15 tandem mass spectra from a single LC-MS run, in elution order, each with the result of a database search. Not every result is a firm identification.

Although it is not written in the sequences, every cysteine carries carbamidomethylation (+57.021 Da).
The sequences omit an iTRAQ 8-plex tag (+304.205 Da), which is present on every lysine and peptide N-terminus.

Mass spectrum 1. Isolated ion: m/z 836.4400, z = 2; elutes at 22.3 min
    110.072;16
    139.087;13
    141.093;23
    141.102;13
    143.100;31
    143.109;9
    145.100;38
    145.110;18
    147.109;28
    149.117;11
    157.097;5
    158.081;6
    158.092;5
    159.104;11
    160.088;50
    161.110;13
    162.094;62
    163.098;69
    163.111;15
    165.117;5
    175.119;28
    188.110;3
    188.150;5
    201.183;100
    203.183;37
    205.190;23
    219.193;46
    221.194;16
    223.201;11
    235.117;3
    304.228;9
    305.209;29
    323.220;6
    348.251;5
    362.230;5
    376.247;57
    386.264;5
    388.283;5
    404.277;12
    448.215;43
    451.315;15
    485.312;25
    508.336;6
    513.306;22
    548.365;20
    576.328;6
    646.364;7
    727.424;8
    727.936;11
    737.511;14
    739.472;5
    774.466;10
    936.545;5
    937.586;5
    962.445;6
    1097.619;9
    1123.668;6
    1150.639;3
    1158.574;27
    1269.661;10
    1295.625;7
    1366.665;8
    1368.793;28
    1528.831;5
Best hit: AHPVTNAIDGSER as its M+1 isotope 75%
Fragment assignments:
mz,ion
175.119,y1+
448.215,y4+
962.445,y9+
1158.574,y11+
1295.625,y12+
376.247,b1+
513.306,b2+
158.092,y1-NH3+
348.251,a1+
485.312,a2+
110.072,immonium H
305.209,tag ion

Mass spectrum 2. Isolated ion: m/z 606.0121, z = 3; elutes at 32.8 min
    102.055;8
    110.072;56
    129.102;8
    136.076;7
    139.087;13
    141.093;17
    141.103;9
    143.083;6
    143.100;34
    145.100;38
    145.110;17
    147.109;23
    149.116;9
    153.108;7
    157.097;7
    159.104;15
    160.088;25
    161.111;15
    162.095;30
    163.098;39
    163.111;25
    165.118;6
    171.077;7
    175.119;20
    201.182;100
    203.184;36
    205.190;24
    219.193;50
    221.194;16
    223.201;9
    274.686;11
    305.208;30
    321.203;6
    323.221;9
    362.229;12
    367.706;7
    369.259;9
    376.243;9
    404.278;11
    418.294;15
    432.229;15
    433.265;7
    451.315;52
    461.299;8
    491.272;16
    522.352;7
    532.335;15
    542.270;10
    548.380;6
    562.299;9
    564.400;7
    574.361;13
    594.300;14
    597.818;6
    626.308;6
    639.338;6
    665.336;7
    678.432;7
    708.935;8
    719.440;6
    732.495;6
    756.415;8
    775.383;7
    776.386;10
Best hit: SSDAFRDPAIK as its M+1 isotope 65%
Fragment assignments:
mz,ion
451.315,y1+
564.400,y2+
732.495,y4+
594.300,b3+
665.336,b4+
542.270,b7++
626.308,b9++
305.208,tag ion

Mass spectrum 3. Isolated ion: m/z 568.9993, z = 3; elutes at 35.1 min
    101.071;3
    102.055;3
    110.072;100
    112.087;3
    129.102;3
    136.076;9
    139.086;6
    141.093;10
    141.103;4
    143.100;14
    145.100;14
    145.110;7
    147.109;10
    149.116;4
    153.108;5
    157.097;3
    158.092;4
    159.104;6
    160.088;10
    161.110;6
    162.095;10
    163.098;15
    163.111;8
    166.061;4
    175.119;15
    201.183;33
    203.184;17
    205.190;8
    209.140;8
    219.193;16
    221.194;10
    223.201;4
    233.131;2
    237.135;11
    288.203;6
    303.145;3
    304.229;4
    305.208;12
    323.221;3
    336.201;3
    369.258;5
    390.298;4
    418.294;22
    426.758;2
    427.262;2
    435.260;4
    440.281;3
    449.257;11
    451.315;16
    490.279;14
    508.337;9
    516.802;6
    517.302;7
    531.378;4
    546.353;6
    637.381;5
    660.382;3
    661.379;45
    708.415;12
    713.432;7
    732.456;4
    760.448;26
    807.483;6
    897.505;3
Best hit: LQDVHVAEGK as its M+1 isotope 99%
Modifications: only the fixed ones
Calculated monoisotopic mass: 1702.9827 Da
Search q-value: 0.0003
Fragment assignments:
mz,ion
451.315,y1+
508.337,y2+
637.381,y3+
708.415,y4+
807.483,y5+
418.294,b1+
546.353,b2+
661.379,b3+
760.448,b4+
897.505,b5+
449.257,b5++
490.279,b6-NH3++
390.298,a1+
732.456,a4+
209.140,int. VH-CO
237.135,int. VH
336.201,int. VHV
101.071,immonium Q
102.055,immonium E
110.072,immonium H
305.208,tag ion

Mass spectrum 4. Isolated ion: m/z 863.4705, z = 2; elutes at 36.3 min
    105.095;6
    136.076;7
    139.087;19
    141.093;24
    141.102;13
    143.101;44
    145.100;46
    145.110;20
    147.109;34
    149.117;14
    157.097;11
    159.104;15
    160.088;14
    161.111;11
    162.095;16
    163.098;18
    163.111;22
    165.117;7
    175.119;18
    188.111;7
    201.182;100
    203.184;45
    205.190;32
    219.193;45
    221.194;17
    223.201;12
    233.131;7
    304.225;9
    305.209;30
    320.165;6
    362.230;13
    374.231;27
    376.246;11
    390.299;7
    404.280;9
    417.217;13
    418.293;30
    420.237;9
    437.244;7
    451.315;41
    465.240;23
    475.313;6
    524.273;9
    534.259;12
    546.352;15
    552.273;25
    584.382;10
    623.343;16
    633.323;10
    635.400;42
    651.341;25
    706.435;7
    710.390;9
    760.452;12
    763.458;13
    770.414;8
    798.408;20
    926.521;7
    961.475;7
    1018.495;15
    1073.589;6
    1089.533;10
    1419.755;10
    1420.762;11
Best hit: CSVFYGAPSK as its M+2 isotope 99%
Modifications: only the fixed ones
Calculated monoisotopic mass: 1722.9225 Da
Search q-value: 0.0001
Fragment assignments:
mz,ion
451.315,y1+
635.400,y3+
706.435,y4+
763.458,y5+
926.521,y6+
1073.589,y7+
465.240,b1+
552.273,b2+
651.341,b3+
798.408,b4+
961.475,b5+
1018.495,b6+
1089.533,b7+
534.259,b2-H2O+
437.244,a1+
524.273,a2+
623.343,a3+
770.414,a4+
136.076,immonium Y
305.209,tag ion

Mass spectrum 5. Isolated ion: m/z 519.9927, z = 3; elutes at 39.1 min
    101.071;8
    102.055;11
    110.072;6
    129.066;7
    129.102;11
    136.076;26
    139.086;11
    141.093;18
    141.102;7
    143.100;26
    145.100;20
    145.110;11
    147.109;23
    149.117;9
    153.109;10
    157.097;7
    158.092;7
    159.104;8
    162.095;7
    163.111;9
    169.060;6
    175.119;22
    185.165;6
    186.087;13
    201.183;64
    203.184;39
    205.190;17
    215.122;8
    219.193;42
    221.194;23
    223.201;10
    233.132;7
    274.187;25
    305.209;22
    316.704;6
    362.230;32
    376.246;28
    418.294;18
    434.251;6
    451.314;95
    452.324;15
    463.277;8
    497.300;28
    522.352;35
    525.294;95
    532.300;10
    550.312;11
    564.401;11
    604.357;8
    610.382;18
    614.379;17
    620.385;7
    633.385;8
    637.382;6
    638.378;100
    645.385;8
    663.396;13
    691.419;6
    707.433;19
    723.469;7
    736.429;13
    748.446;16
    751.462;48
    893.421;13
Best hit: GYILVGQAK as its M+1 isotope 99%
Modifications: only the fixed ones
Calculated monoisotopic mass: 1555.9547 Da
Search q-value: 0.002
Fragment assignments:
mz,ion
451.314,y1+
522.352,y2+
707.433,y4+
362.230,b1+
525.294,b2+
638.378,b3+
751.462,b4+
633.385,y3-NH3+
497.300,a2+
610.382,a3+
723.469,a4+
129.102,int. VG-CO
157.097,int. VG
158.092,int. GQ-CO
186.087,int. GQ
101.071,immonium Q
136.076,immonium Y
305.209,tag ion

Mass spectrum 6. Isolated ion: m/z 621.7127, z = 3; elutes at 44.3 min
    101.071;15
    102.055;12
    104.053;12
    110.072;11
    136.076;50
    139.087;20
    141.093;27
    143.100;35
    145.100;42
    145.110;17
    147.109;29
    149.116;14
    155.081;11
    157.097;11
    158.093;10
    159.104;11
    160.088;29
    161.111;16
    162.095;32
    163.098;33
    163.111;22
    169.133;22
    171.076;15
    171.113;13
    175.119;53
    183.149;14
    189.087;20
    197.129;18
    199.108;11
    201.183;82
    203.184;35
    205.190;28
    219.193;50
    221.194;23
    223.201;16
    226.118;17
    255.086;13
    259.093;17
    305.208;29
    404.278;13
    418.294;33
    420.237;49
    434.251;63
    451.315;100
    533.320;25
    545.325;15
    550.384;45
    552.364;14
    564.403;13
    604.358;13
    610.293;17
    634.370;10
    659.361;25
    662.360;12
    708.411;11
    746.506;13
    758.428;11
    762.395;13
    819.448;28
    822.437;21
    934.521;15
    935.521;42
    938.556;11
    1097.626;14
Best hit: DLTGQVPTPVVK as its M+1 isotope 99%
Modifications: only the fixed ones
Calculated monoisotopic mass: 1861.1134 Da
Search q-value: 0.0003
Fragment assignments:
mz,ion
451.315,y1+
550.384,y2+
746.506,y4+
420.237,b1+
533.320,b2+
634.370,b3+
819.448,b5+
101.071,immonium Q
305.208,tag ion

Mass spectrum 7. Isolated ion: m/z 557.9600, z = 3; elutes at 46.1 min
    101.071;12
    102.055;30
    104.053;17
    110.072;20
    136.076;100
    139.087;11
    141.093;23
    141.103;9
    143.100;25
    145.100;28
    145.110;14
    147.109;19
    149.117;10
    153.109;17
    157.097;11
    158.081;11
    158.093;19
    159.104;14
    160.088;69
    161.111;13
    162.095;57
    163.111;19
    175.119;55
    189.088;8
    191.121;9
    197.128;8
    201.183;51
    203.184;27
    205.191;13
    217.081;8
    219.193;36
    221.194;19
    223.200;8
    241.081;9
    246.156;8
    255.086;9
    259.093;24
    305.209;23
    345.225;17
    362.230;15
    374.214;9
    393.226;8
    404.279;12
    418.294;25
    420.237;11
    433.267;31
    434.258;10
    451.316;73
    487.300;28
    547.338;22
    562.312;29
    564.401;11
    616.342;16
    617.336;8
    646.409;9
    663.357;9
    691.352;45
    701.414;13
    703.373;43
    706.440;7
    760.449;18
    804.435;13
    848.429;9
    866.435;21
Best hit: QEELYSELQAR as its M+2 isotope 99%
Modifications: only the fixed ones
Calculated monoisotopic mass: 1668.8626 Da
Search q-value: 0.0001
Fragment assignments:
mz,ion
175.119,y1+
246.156,y2+
374.214,y3+
487.300,y4+
616.342,y5+
703.373,y6+
866.435,y7+
433.267,b1+
562.312,b2+
691.352,b3+
804.435,b4+
158.093,y1-NH3+
848.429,y7-H2O+
663.357,a3+
101.071,immonium Q
102.055,immonium E
136.076,immonium Y

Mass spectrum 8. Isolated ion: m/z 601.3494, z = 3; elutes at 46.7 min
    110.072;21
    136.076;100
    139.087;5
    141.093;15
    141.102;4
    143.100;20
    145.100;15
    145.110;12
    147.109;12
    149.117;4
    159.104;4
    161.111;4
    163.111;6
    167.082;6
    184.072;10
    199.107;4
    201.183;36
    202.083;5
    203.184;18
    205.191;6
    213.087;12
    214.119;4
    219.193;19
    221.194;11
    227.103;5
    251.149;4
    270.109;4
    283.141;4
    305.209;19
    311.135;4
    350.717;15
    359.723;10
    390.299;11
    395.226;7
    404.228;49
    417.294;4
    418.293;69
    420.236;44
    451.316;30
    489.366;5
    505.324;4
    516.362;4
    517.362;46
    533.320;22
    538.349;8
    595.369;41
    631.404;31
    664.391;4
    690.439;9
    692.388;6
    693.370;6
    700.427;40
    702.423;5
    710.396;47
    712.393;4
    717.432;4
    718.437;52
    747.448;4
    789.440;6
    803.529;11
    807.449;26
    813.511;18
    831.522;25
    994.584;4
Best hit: LVNSLYPDGSK as its M+1 isotope 90%
Modifications: only the fixed ones
Calculated monoisotopic mass: 1800.0243 Da
Fragment assignments:
mz,ion
451.316,y1+
538.349,y2+
595.369,y3+
710.396,y4+
807.449,y5+
404.228,y5++
418.293,b1+
517.362,b2+
631.404,b3+
718.437,b4+
831.522,b5+
994.584,b6+
692.388,y4-H2O+
693.370,y4-NH3+
789.440,y5-H2O+
395.226,y5-H2O++
700.427,b4-H2O+
813.511,b5-H2O+
390.299,a1+
489.366,a2+
690.439,a4+
803.529,a5+
184.072,int. NS-H2O
202.083,int. NS
213.087,int. PD
214.119,int. VN
270.109,int. PDG
136.076,immonium Y
305.209,tag ion

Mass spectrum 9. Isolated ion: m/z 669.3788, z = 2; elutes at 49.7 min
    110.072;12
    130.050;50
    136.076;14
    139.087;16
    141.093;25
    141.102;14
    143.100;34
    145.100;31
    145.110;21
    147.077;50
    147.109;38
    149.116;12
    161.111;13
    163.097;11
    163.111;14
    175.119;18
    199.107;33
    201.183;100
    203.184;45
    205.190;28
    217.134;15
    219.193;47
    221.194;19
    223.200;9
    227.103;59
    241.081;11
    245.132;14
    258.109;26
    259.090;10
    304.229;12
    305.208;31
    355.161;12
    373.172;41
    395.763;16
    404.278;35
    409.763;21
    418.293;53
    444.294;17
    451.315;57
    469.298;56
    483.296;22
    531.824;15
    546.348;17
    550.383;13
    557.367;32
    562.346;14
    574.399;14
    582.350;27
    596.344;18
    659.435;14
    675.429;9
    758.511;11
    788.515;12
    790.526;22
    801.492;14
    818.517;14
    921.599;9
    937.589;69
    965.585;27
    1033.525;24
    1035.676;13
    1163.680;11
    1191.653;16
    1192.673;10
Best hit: IRPFFPQ(+0.98)Q 99%
Modifications: deamidation on Q7
Calculated monoisotopic mass: 1336.7446 Da
Precursor mass error: -1.2 ppm
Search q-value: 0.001
Fragment assignments:
mz,ion
147.077,y1+
373.172,y3+
418.293,b1+
574.399,b2+
818.517,b4+
409.763,b4++
965.585,b5+
483.296,b5++
531.824,b6++
596.344,b7++
130.050,y1-NH3+
258.109,y2-H2O+
259.090,y2-NH3+
355.161,y3-H2O+
557.367,b2-NH3+
801.492,b4-NH3+
790.526,a4+
937.589,a5+

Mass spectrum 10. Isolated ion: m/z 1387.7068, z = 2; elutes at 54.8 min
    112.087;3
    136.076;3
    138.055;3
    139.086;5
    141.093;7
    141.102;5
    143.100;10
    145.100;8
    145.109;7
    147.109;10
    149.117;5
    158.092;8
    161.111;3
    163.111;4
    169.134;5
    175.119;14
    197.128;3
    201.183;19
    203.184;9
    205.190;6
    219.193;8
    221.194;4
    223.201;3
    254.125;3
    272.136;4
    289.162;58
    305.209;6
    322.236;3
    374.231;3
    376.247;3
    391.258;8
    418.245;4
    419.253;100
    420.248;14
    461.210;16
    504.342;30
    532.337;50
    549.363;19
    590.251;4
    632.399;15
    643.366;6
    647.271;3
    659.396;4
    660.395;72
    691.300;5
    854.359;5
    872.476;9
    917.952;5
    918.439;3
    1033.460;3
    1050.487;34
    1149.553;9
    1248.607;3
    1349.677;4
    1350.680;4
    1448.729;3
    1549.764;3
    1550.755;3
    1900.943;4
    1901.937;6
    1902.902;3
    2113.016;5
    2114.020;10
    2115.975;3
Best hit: NLQPDTSYTVTVVPVYTEGDGGR as its M+2 isotope 99%
Modifications: only the fixed ones
Calculated monoisotopic mass: 2771.3921 Da
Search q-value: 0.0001
Fragment assignments:
mz,ion
175.119,y1+
289.162,y3+
461.210,y5+
590.251,y6+
691.300,y7+
854.359,y8+
1050.487,y10+
1149.553,y11+
1248.607,y12+
1349.677,y13+
1448.729,y14+
1549.764,y15+
1900.943,y18+
2113.016,y20+
419.253,b1+
532.337,b2+
660.395,b3+
872.476,b5+
158.092,y1-NH3+
272.136,y3-NH3+
1033.460,y10-NH3+
643.366,b3-NH3+
391.258,a1+
504.342,a2+
632.399,a3+
169.134,int. VP-CO
197.128,int. VP
112.087,immonium R-NH3
136.076,immonium Y
305.209,tag ion
1350.680,y13+ M+1
1550.755,y15+ M+1
1901.937,y18+ M+1
2114.020,y20+ M+1

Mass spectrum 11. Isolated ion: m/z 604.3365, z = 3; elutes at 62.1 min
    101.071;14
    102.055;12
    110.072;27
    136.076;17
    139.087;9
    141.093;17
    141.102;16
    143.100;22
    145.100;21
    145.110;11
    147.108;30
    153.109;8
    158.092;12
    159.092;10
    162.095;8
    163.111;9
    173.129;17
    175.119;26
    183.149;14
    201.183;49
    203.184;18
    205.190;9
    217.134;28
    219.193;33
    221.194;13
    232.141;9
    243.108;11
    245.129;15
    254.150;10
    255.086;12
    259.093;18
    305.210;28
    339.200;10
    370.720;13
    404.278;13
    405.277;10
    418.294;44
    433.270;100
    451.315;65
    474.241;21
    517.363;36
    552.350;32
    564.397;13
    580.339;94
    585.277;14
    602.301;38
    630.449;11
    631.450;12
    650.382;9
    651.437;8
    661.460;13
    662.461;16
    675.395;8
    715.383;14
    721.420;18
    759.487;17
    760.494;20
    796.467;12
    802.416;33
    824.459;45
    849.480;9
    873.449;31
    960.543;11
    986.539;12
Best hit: QFPFLASIQNQGR as its M+1 isotope 99%
Modifications: only the fixed ones
Calculated monoisotopic mass: 1808.9840 Da
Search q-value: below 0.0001
Fragment assignments:
mz,ion
175.119,y1+
232.141,y2+
474.241,y4+
602.301,y5+
715.383,y6+
802.416,y7+
873.449,y8+
986.539,y9+
433.270,b1+
580.339,b2+
824.459,b4+
158.092,y1-NH3+
585.277,y5-NH3+
405.277,a1+
796.467,a4+
101.071,immonium Q
305.210,tag ion

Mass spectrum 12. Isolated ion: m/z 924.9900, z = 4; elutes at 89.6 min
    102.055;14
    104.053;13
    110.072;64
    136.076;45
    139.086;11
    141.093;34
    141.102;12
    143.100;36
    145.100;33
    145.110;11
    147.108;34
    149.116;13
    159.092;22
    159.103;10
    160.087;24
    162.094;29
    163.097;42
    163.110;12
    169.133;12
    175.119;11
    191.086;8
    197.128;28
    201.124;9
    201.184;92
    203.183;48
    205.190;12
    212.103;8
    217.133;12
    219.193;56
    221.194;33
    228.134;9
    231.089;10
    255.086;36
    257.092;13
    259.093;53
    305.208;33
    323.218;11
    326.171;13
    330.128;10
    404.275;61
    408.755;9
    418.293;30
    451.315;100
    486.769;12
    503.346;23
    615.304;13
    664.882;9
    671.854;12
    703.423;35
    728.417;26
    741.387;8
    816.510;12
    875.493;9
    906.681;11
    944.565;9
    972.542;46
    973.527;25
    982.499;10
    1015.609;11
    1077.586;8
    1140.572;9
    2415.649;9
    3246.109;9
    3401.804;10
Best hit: VVAELQAGTCFINNYNVSPVELPFGGYK as its M+2 isotope 75%
Fragment assignments:
mz,ion
451.315,y1+
728.417,y4+
875.493,y5+
972.542,y6+
486.769,y6++
404.275,b1+
503.346,b2+
703.423,b4+
816.510,b5+
944.565,b6+
1015.609,b7+
326.171,int. PVE
102.055,immonium E
136.076,immonium Y
305.208,tag ion

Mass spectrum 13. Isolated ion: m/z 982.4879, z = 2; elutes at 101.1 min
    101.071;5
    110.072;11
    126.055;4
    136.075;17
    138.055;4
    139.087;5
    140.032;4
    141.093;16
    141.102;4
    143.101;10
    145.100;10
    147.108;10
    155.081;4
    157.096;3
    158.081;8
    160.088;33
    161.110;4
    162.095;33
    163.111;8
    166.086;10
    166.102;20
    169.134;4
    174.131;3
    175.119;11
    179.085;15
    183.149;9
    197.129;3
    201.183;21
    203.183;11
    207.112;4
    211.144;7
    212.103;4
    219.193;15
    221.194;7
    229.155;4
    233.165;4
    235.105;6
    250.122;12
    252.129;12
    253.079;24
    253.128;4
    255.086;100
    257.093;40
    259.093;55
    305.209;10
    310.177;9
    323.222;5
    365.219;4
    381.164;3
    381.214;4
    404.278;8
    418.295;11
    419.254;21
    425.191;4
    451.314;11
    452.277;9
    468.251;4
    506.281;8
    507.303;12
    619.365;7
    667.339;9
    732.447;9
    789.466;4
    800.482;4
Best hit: NSLLGM(+15.99)EGANSIFSGF 55%
Fragment assignments:
mz,ion
166.086,y1+
419.254,b1+
506.281,b2+
619.365,b3+
732.447,b4+
789.466,b5+
305.209,tag ion

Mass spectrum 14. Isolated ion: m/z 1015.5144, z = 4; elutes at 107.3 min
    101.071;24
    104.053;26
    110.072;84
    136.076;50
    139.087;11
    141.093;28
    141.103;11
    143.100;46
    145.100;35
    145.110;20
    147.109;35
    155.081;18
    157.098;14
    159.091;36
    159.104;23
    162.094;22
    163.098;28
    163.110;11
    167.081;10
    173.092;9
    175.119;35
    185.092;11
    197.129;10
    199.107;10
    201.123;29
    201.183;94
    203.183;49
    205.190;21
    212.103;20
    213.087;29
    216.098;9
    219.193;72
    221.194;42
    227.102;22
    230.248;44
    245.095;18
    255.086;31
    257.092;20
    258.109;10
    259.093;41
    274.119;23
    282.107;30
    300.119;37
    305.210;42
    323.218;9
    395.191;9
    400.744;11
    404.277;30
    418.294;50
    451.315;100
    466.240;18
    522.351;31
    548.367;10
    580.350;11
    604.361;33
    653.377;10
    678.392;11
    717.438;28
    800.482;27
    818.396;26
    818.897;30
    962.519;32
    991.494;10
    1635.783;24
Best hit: LGELTVTDATPDSLSLSWMVPEGQFDHFLVQYR as its M+3 isotope 65% or LGELTMTDATPDSLSLSWTVPEGQFDHFLVQYR as its M+1 isotope 25%
The fragments do not clearly separate these candidates.
Fragment assignments for the first candidate:
mz,ion
175.119,y1+
466.240,y3+
678.392,y5+
962.519,y7+
1635.783,y13+
818.396,y13++
418.294,b1+
604.361,b3+
717.438,b4+
800.482,b5-H2O+
282.107,int. PDS-H2O
300.119,int. PDS
101.071,immonium Q
104.053,immonium M
110.072,immonium H
136.076,immonium Y
159.091,immonium W
305.210,tag ion
818.897,y13++ M+1

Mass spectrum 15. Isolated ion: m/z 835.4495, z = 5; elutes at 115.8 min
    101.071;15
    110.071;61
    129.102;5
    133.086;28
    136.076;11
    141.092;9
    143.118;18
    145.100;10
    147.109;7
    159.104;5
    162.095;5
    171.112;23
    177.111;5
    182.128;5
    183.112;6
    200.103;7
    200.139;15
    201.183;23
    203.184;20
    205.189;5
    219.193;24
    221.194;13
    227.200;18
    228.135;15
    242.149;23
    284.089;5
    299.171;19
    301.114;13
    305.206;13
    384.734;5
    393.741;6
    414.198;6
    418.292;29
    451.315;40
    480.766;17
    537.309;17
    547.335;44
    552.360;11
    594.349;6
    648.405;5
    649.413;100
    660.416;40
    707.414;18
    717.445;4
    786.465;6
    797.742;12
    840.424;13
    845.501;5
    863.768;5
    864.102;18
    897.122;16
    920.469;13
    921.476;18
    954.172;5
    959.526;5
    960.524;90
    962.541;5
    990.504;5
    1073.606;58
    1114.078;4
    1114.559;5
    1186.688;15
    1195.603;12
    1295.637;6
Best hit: LEIGQDLIQVAVAQYADTVRPEFYFNTHPTK as its M+1 isotope 35% or LEIGQDLIQVAVAQYADTVRPEFYFN(+0.98)THPTK 25% or LEIGQDLIQVAVAQ(+0.98)YADTVRPEFYFNTHPTK 15%
Fragment assignments for the first candidate:
mz,ion
451.315,y1+
552.360,y2+
649.413,y3+
786.465,y4+
393.741,y4++
1114.078,y16++
1195.603,y17++
863.768,y19+++
920.469,y21+++
418.292,b1+
547.335,b2+
660.416,b3+
717.445,b4+
845.501,b5+
960.524,b6+
1073.606,b7+
1186.688,b8+
384.734,y4-H2O++
143.118,int. IG-CO
171.112,int. IG
200.103,int. AQ
200.139,int. QV-CO
228.135,int. QV
242.149,int. IQ
299.171,int. IGQ
301.114,int. GQD
414.198,int. IGQD
101.071,immonium Q
110.071,immonium H
136.076,immonium Y
864.102,y19+++ M+1

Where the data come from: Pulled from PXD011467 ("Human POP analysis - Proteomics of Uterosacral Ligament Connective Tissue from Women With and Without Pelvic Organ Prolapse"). Sample from Homo sapiens. The study looks for proteins that differ in uterosacral ligament connective tissue between women with pelvic organ prolapse and control women. Tissue from four prolapse patients and four controls was labelled with iTRAQ, and the labelled samples were pooled and analysed together; candidates were checked by western blot. Conditions of this sample: material: uterosacral ligament connective tissue. Protease used: trypsin. Measured on Q Exactive.